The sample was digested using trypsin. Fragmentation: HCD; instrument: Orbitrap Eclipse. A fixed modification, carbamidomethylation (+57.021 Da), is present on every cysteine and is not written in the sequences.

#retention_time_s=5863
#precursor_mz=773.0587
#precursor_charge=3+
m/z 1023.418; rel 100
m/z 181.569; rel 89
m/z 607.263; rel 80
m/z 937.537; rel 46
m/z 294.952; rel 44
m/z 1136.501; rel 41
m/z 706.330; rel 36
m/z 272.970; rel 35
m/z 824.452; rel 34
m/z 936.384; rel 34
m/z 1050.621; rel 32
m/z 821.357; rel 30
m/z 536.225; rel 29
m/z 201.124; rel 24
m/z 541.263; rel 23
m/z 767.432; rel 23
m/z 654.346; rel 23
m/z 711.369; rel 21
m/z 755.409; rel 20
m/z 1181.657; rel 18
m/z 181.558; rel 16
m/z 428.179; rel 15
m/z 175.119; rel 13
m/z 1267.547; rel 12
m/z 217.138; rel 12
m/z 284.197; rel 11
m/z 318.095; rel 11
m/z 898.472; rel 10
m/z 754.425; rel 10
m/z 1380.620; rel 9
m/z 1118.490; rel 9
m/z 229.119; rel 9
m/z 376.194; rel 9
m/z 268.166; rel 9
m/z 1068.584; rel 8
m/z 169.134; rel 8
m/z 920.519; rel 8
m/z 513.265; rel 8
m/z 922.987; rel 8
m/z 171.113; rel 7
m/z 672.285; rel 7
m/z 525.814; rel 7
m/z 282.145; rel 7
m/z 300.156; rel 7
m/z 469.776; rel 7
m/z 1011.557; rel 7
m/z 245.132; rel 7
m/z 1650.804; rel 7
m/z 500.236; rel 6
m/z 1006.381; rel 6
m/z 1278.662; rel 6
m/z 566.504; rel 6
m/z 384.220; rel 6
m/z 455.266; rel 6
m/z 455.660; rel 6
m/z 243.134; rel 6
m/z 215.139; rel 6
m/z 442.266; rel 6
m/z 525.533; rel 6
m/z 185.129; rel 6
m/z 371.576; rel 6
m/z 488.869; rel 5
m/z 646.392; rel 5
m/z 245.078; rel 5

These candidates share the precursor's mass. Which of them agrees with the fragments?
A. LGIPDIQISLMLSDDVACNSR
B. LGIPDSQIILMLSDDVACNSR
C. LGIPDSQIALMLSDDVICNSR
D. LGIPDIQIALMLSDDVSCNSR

B fits best.

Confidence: 99%
Assignments: b2 at 171.113, y1 at 175.119, int. LS at 201.124, int. LM-CO at 217.138, int. LM at 245.132, int. GIP at 268.166, b3 at 284.197, int. SDD at 318.095, y3 at 376.194, int. PDSQ at 428.179, int. SQII at 442.266, y4 at 536.225, int. PDSQI at 541.263, y5 at 607.263, int. PDSQII at 654.346, y6 at 706.330, b7 at 711.369, y7 at 821.357, b8 at 824.452, y8 at 936.384, b9 at 937.537, y9-NH3 at 1006.381, y9 at 1023.418, b10 at 1050.621, y10-H2O at 1118.490, y10 at 1136.501, b11 at 1181.657, y11 at 1267.547, y12 at 1380.620